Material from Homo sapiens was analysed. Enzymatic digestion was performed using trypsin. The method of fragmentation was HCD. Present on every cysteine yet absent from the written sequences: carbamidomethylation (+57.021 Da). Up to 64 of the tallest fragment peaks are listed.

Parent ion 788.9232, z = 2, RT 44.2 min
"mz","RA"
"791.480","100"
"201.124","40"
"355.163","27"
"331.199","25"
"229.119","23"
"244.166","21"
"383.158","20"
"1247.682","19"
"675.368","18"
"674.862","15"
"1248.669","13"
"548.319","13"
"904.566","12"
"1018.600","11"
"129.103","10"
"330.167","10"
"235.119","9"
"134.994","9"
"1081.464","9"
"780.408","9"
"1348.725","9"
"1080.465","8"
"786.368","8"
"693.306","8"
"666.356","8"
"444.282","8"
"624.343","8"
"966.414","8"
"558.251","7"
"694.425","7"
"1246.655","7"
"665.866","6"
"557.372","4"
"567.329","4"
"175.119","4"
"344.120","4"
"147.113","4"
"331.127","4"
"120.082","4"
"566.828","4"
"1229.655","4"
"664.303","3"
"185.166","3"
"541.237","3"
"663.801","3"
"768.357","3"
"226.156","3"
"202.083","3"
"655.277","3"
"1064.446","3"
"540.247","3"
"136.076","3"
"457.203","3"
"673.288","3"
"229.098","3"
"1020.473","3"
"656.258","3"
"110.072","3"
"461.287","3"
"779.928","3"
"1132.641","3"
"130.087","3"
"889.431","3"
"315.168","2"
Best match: DLTN[Deamidated]NNIPHLLSPK - 0.80 / DLTNNN[Deamidated]IPHLLSPK - 0.10
The peaks do not settle the modification site.
Protein: Cyclin-dependent kinase-like 5 (CDKL5, O76039)
Residues: 396-409
Species: Homo sapiens
Precursor neutral mass: 1575.832 Da
Assigned peaks (first sequence):
  110.072 Imm-H
  129.103 y(1)-18
  130.087 y(1)-17
  147.113 y(1)
  201.124 a(2)
  226.156 y(2)-18
  229.119 b(2)
  235.119 internal PH
  244.166 y(2)
  330.167 b(3)
  331.127 internal TN[Deamidated]N
  331.199 y(3)
  344.120 internal N[Deamidated]NN
  444.282 y(4)
  457.203 internal N[Deamidated]NNI
  461.287 internal IPHL
  548.319 internal PHLLS
  557.372 y(5)
  566.828 y(10)^2
  567.329 y(10)^2 isotope
  624.343 y(11)^2
  655.277 b(6)-18
  656.258 b(6)-17
  665.866 y(12)-18^2
  666.356 y(12)-17^2
  673.288 b(6)
  674.862 y(12)^2
  675.368 y(12)^2 isotope
  694.425 y(6)
  768.357 b(7)-18
  779.928 precursor-18^2
  780.408 precursor-17^2
  786.368 b(7)
  791.480 y(7)
  904.566 y(8)
  1018.600 y(9)
  1020.473 b(9)
  1132.641 y(10)
  1229.655 y(11)-18
  1246.655 b(11)
  1247.682 y(11)
  1348.725 y(12)